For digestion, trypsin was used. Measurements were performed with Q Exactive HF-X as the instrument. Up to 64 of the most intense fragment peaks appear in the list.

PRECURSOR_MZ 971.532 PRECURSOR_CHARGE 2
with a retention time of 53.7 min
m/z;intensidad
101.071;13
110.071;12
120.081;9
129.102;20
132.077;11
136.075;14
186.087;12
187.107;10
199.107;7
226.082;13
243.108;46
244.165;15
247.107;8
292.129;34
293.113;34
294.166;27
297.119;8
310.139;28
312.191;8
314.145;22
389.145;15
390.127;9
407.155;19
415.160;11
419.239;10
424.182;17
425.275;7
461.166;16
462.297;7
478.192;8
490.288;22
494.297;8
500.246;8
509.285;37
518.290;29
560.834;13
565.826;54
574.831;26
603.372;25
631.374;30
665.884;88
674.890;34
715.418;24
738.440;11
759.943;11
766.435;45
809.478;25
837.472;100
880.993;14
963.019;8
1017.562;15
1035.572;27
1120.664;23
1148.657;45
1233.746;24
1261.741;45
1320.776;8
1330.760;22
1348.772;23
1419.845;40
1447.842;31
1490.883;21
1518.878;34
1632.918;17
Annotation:
| m/z | ion |
|---|---|
| 310.139 | y2 +QY |
| 424.182 | y3 +N |
| 294.166 | b2 +RH |
| 490.288 | b4 +PV |
| 603.372 | b5 +L |
| 766.435 | b6 +Y |
| 837.472 | b7 +A |
| 1035.572 | b9 +PT |
| 518.290 | b9^2 |
| 1148.657 | b10 +I |
| 574.831 | b10^2 |
| 1261.741 | b11 +L |
| 631.374 | b11^2 |
| 1348.772 | b12 +S |
| 674.890 | b12^2 |
| 1447.842 | b13 +V |
| 1518.878 | b14 +A |
| 759.943 | b14^2 |
| 1632.918 | b15 +N |
| 880.993 | b16^2 +Q |
| 292.129 | y2-18 |
| 293.113 | y2-17 |
| 407.155 | y3-17 |
| 478.192 | y4-17 |
| 1017.562 | b9-18 |
| 509.285 | b9-18^2 |
| 565.826 | b10-18^2 |
| 1330.760 | b12-18 |
| 665.884 | b12-18^2 |
| 715.418 | b13-18^2 |
| 738.440 | a6 |
| 809.478 | a7 |
| 1120.664 | a10 |
| 1233.746 | a11 |
| 1320.776 | a12 |
| 1419.845 | a13 |
| 1490.883 | a14 |
| 963.019 | p-17^2 |
| 186.087 | int. AN |
| 187.107 | int. SV |
| 199.107 | int. PT |
| 243.108 | int. NQ |
| 312.191 | int. PTI |
| 314.145 | int. ANQ |
| 425.275 | int. PTIL |
| 101.071 | Imm-Q |
| 110.071 | Imm-H |
| 136.075 | Imm-Y |
Peptide matches: {"RHPVLYAPTILSVANQY": 0.99}
PTMs: none | Molecular formula: C90H140N24O24 | Bonds covered: 13 of 16 | Precursor neutral mass: 1941.049 Da | Specificity: one end was not made by the enzyme | Order not fixed by the main ion series: R1-H2, P3-V4, P8-T9